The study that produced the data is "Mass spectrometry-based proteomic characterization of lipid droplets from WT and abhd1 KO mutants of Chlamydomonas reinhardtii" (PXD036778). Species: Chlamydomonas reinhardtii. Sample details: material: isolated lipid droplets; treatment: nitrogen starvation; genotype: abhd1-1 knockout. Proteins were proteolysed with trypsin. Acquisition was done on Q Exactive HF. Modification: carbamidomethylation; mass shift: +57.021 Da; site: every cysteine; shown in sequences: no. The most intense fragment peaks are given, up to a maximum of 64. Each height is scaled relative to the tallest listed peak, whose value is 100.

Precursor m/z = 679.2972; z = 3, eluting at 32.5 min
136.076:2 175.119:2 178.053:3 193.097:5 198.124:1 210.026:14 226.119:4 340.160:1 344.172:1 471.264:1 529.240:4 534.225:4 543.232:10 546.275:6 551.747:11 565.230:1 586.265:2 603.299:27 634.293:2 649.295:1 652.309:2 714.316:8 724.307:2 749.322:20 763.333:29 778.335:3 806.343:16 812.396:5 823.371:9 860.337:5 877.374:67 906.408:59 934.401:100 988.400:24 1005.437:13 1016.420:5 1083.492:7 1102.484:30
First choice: GYGAREN[Deamidated]GQPQNCGGQWR 98%
Modifications: deamidation on N7
Formula: C83H122N30O29S
Calculated mass: 2034.8715 Da
Error: -0.8 ppm
Intensity explained: 85%
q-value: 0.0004
From protein: Filaggrin-2 (FLG2, Q5D862)
Protein positions: 354-371
Precursor neutral mass: 2034.870 Da
Ion assignments: 136.076 imm. Y | 175.119 y1 | 193.097 a2 | 198.124 internal-QP-CO | 226.119 internal-QP | 340.160 internal-PQN | 344.172 y2-NH3 | 543.232 y9-NH3^2+ | 546.275 y4 | 551.747 y9^2+ | 603.299 y5 | 634.293 b6 | 749.322 b7 | 763.333 y6 | 806.343 b8 | 877.374 y7 | 906.408 a9 | 934.401 b9 | 988.400 y8-NH3 | 1005.437 y8 | 1102.484 y9